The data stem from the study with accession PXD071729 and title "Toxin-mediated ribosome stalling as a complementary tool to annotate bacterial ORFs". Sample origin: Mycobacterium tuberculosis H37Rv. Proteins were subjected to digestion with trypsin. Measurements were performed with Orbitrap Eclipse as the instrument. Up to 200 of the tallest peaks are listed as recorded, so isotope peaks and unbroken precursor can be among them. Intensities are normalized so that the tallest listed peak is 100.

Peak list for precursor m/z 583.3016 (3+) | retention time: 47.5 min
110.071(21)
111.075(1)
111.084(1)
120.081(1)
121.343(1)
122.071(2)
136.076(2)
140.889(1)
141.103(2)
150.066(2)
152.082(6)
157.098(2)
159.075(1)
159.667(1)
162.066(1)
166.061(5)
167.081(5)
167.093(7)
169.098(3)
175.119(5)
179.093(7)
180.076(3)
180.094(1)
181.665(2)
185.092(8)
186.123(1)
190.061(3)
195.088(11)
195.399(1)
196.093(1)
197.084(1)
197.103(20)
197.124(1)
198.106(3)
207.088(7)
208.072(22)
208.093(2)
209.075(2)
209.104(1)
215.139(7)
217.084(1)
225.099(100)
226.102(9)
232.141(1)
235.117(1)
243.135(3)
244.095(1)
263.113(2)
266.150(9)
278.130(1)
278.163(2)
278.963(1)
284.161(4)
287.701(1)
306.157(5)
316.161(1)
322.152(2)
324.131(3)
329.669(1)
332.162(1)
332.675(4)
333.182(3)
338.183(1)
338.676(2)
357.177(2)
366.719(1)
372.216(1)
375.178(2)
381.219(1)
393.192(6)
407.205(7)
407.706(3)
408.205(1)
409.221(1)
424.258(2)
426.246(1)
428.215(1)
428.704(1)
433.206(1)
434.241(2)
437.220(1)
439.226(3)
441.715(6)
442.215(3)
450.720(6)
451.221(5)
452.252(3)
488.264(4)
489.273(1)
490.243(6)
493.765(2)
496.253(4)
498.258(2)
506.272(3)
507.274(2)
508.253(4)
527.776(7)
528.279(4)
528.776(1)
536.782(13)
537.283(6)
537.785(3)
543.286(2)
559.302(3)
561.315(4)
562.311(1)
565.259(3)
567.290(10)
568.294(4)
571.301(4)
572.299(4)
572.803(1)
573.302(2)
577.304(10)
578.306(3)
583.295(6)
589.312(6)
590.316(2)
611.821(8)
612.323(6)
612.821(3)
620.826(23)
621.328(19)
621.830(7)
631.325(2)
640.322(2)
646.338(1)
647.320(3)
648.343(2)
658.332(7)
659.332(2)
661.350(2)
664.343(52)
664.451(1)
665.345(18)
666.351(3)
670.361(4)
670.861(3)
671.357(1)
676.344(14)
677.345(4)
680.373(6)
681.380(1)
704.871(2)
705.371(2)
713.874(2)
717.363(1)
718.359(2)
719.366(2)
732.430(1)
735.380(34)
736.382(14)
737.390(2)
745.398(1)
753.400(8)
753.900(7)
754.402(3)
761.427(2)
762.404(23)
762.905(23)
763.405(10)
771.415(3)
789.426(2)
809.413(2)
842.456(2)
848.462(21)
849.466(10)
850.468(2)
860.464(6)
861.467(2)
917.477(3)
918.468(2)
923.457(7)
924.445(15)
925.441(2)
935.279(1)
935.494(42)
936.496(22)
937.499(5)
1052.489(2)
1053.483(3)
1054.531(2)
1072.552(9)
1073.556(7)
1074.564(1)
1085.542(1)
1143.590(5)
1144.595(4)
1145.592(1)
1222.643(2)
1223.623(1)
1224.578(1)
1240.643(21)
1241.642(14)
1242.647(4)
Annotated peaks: 110.071 = imm(H); 111.075 = imm(H) iso1; 136.076 = imm(Y); 141.103 = int(PA-CO); 157.098 = int(PS-CO); 159.075 = int(TG); 167.081 = int(PS-H2O); 169.098 = int(PA); 175.119 = y1; 185.092 = int(PS); 197.103 = a2; 198.106 = a2 iso1; 207.088 = b2-H2O; 208.093 = b2-H2O iso1; 209.104 = int(AH); 225.099 = b2; 226.102 = b2 iso1; 232.141 = y2; 235.117 = int(HP); 266.150 = int(PSV-H2O); 284.161 = int(PSV); 306.157 = int(PAH); 316.161 = y3-NH3; 322.152 = b3; 329.669 = b7-H2O^2+; 332.162 = int(PAY); 332.675 = y6^2+; 338.183 = int(HSI); 338.676 = b7^2+; 393.192 = int(PAHS); 407.205 = b8^2+; 407.706 = b8^2+ iso1; 408.205 = b8^2+ iso2; 409.221 = int(AHSI); 433.206 = int(PAYT); 441.715 = b9-H2O^2+; 442.215 = b9-H2O^2+ iso1; 450.720 = b9^2+; 451.221 = b9^2+ iso1; 452.252 = int(PSVPA); 490.243 = b5-H2O; 496.253 = y4; 498.258 = b10-H2O^2+; 506.272 = int(PAHSI); 508.253 = b5; 527.776 = y10-H2O^2+; 528.279 = y10-H2O^2+ iso1; 528.776 = y10-H2O^2+ iso2; 536.782 = y10^2+; 537.283 = y10^2+ iso1; 537.785 = y10^2+ iso2; 567.290 = y5; 568.294 = y5 iso1; 572.299 = y11^2+; 572.803 = y11^2+ iso1; 573.302 = y11^2+ iso2; 577.304 = precursor-H2O^3+; 589.312 = int(PSVPAH); 590.316 = int(PSVPAH) iso1; 611.821 = y12-H2O^2+; 612.323 = y12-H2O^2+ iso1; 612.821 = y12-H2O^2+ iso2; 620.826 = y12^2+; 621.328 = y12^2+ iso1; 621.830 = y12^2+ iso2; 646.338 = y6-H2O; 647.320 = y6-NH3; 648.343 = a7; 658.332 = b7-H2O; 659.332 = b7-H2O iso1; 661.350 = y13-H2O^2+; 664.343 = y6; 665.345 = y6 iso1; 666.351 = y6 iso2; 670.361 = y13^2+; 670.861 = y13^2+ iso1; 671.357 = y13^2+ iso2; 676.344 = b7; 677.345 = b7 iso1; 704.871 = y14-H2O^2+; 705.371 = y14-H2O^2+ iso1; 713.874 = y14^2+; 717.363 = y7-H2O; 718.359 = y7-NH3; 719.366 = y7-NH3 iso1; 735.380 = y7; 736.382 = y7 iso1; 737.390 = y7 iso2; 753.400 = y15-H2O^2+; 753.900 = y15-H2O^2+ iso1; 754.402 = y15-H2O^2+ iso2; 762.404 = y15^2+; 762.905 = y15^2+ iso1; 763.405 = y15^2+ iso2; 848.462 = y8; 849.466 = y8 iso1; 850.468 = y8 iso2; 917.477 = y9-H2O; 918.468 = y9-NH3; 935.494 = y9; 936.496 = y9 iso1; 937.499 = y9 iso2; 1072.552 = y10; 1073.556 = y10 iso1; 1074.564 = y10 iso2; 1143.590 = y11; 1144.595 = y11 iso1; 1145.592 = y11 iso2; 1222.643 = y12-H2O; 1223.623 = y12-NH3; 1240.643 = y12; 1241.642 = y12 iso1; 1242.647 = y12 iso2
Possible sequences: {"SHPSVPAHSIAPAYTGR": "very high, 99%"}
Calculated mass: 1746.8802 Da
Precursor error: +1.6 ppm
Intensity explained: 79%
Bond coverage: 14 of 16
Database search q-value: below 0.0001
Organism: Mycobacterium tuberculosis
Precursor neutral mass: 1746.883 Da
Order not shown by the fragments: S1-H2, Y14-T15